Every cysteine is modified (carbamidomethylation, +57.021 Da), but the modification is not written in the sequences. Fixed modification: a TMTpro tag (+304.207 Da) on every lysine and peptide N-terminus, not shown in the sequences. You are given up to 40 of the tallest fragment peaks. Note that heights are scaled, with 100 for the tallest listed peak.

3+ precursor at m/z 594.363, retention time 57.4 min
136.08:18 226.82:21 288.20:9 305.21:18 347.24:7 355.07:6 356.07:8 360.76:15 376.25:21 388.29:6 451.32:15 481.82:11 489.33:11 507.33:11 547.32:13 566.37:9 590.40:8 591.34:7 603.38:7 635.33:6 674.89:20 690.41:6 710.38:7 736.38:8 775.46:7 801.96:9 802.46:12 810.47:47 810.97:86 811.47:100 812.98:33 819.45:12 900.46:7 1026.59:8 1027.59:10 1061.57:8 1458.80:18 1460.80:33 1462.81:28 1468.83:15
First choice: TQGVELEIRK
Assignment confidence: 90%
Mods: only the fixed ones; Formula: C66[13C]14H139N17[15N]4O23; Bonds covered: 5 of 9; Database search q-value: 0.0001; Precursor neutral mass: 1780.067 Da; Order not fixed by the main ion series: T1-G3, L6-E7, I8-R9
Labelled peaks:
mz,ion
305.21,whole tag
360.76,y3^2
451.32,y1
481.82,y5^2
590.40,y2-NH3
591.34,b3
690.41,b4
819.45,b5
1061.57,b7

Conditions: Cleavage enzyme: trypsin. The measurements were made on Orbitrap Fusion Lumos.